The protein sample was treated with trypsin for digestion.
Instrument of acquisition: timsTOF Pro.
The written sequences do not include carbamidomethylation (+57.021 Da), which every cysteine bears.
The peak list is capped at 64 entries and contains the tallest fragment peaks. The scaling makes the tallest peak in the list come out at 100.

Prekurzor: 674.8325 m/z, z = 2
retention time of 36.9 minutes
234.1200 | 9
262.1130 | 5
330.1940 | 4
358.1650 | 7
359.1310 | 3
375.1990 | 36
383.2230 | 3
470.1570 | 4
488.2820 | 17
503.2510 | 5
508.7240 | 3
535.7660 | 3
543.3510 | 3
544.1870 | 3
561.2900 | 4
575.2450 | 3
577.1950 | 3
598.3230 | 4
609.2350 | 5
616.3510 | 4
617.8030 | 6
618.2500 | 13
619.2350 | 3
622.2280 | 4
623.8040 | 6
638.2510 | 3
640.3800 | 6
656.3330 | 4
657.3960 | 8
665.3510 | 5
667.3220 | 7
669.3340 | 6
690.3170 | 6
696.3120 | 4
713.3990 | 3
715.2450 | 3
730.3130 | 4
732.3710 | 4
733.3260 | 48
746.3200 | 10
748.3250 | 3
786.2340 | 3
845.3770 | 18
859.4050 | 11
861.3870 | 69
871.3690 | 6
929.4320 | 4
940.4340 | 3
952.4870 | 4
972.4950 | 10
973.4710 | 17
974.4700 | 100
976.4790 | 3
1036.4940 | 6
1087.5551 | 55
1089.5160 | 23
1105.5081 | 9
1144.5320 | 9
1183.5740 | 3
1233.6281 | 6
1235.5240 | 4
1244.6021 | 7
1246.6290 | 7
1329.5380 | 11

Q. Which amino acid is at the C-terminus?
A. P = proline.

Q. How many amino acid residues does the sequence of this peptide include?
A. The peptide has 11 residues.

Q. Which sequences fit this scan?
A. NFLLQGDWMKP
Match confidence: 0.99

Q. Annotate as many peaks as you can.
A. 974.4700 is b(8), 861.3870 is y(7), 1087.5551 is y(9), 733.3260 is y(6), 375.1990 is b(3), 488.2820 is b(4), 1105.5081 is b(9), 234.1200 is a(2), 358.1650 is y(6)-H2O++, 1233.6281 is b(10), 598.3230 is b(5)-H2O, 561.2900 is y(4), 616.3510 is b(5), 656.3330 is b(6)-NH3, 535.7660 is y(9)-NH3++, 359.1310 is int GDW